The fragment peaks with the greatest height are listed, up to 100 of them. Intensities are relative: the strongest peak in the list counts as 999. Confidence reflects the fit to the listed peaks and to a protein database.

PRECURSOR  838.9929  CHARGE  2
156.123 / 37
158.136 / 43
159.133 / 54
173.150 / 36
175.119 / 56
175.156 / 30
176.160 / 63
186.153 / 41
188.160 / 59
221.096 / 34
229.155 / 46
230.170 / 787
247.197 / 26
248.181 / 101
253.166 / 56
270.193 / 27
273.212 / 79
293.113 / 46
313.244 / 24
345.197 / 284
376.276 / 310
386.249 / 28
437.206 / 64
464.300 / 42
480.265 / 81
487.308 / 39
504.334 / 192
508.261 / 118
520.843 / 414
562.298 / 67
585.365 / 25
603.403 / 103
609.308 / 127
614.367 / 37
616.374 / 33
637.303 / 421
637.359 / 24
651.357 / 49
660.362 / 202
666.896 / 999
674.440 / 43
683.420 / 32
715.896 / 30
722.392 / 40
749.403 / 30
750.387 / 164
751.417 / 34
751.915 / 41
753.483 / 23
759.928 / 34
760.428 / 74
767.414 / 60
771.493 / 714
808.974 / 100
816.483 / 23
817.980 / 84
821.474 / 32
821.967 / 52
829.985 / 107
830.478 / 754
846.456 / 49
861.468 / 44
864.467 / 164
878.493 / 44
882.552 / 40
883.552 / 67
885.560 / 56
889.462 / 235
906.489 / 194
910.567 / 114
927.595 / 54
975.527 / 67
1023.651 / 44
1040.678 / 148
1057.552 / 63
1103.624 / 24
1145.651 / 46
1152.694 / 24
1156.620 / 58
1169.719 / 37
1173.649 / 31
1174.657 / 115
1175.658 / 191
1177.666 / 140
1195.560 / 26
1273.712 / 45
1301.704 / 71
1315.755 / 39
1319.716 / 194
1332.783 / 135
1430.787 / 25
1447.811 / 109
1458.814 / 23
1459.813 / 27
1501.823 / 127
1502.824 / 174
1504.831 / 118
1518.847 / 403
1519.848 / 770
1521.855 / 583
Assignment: (tmt)-DYEIRPAVQK(tmt) [firm, 99%]
Molecular formula: C70[13C]8H127N17[15N]2O21 | Error: +2.9 ppm | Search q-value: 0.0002 | Protein match: Heme oxygenase (Ho, Q9VGJ9) | Position in protein: 108-117 | Organism: Drosophila melanogaster | Order not fixed by the main ion series: none
Peak annotations:
666.896: y9 2+
230.170: cleaved tag
830.478: prec-NH3 2+
771.493: y5
637.303: b3
520.843: y7 2+
376.276: y1
345.197: b1
889.462: b5-NH3
906.489: b5
504.334: y2
750.387: b4
1040.678: y7
1332.783: y9
609.308: a3
508.261: b2
910.567: y6-NH3
829.985: prec-H2O 2+
603.403: y3
480.265: a2
1301.704: b9
562.298: internal-YEIR
1057.552: b7-NH3
1156.620: b8-NH3
927.595: y6
651.357: b9 2+
293.113: internal-YE
1145.651: a8
1273.712: a9
1023.651: y7-NH3
878.493: a5
674.440: y4
464.300: y6 2+
722.392: a4
487.308: y2-NH3
1315.755: y9-NH3
1169.719: y8
1173.649: b8
386.249: y5 2+
270.193: internal-IR
585.365: y8 2+
1152.694: y8-NH3

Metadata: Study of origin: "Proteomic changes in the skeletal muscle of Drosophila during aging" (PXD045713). Taxon: Drosophila melanogaster. Experimental condition: run type: fraction series; strain: w1118; material: thorax (skeletal muscle), male; mixed conditions: age 1 week and 8 weeks; fraction: 15. The proteins were cleaved with trypsin. The instrument in this experiment was Orbitrap Fusion; ions were fragmented by HCD.